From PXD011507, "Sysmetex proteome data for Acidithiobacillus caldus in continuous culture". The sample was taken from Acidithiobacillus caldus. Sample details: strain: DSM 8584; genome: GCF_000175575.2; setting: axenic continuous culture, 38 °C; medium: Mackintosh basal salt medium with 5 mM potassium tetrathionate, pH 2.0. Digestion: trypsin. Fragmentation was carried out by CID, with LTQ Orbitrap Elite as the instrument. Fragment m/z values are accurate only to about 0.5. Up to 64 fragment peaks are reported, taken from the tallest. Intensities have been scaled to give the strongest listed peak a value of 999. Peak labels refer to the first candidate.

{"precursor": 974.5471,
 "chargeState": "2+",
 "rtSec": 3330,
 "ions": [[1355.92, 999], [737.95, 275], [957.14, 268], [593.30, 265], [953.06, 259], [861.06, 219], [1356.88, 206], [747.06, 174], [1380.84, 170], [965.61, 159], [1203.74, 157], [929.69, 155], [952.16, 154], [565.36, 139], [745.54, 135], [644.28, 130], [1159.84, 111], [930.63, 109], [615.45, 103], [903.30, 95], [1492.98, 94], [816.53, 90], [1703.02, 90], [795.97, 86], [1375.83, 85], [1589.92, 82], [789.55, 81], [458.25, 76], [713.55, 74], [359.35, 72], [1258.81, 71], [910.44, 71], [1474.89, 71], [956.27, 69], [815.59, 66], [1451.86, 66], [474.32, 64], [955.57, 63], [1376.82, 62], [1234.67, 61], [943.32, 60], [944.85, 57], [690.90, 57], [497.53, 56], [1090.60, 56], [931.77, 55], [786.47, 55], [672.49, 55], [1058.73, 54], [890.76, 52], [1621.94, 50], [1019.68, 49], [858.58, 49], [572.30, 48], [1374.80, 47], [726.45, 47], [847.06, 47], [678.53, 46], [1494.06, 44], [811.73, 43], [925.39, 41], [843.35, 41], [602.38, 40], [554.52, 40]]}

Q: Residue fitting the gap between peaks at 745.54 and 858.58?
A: Taking the difference yields 113.04, in agreement with leucine or isoleucine (L/I), residue mass 113.08.

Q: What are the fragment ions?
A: y3 +IVK = 359.35; y4 +D = 474.32; y7 +TGI = 745.54; y8 +I = 858.58; y9 +A = 929.69; y10 +E = 1058.73; y11 +T = 1159.84; y12 +V = 1258.81; y13 +P = 1355.92; y13 2+ = 678.53; y14 +H = 1492.98; y14 2+ = 747.06; y15 +E = 1621.94; y15 2+ = 811.73; y16 2+ +V = 861.06; b5 = 593.30; b7 +PV = 789.55; b9 +TE = 1019.68; b10 +A = 1090.60; b11 +I = 1203.74; b15 = 1589.92; b16 +I = 1703.02; b6-H2O = 672.49; a5 = 565.36; b14 2+ or y14-H2O 2+ = 737.95; parent-H2O 2+ = 965.61; y9 iso1 = 930.63; y13 iso1 = 1356.88; y14 iso1 = 1494.06

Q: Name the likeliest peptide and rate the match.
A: VQVEHPVTEAITGIDIVK
Probability correct: 99%

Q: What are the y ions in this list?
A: y3, y4, y7, y8, y9, y10, y11, y12, y13, y14, y15 and y16.